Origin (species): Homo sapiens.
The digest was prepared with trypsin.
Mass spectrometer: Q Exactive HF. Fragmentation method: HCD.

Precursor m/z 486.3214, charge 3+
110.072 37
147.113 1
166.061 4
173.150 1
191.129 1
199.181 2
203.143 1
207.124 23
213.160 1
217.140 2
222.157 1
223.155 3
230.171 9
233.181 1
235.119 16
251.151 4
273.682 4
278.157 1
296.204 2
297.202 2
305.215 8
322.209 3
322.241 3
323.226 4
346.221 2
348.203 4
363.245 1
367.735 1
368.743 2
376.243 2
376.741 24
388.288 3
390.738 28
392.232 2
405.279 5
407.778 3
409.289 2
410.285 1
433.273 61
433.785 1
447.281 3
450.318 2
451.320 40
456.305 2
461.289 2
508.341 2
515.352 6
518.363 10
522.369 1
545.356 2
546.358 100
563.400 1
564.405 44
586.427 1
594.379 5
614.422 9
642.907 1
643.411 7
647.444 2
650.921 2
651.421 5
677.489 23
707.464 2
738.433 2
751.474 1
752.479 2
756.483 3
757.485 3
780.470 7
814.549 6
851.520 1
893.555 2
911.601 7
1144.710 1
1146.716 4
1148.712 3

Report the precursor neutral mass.
Computed: 1455.942 Da. Method: (m/z − 1.00728) × 3.

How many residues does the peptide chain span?
Its length is 8 residues.

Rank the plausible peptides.
  [+304.2071]-AGISFIIK[+304.2071] 90%

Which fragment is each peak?
305.215	whole tag
405.279	a2
433.273	b2
451.320	y1
518.363	a3
546.358	b3
564.405	y2
677.489	y3

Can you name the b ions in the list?
b2 and b3.

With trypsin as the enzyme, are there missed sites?
Zero missed sites.

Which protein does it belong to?
General transcription factor II-I (GTF2I, P78347), residues 178 to 185.

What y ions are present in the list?
y1, y2 and y3.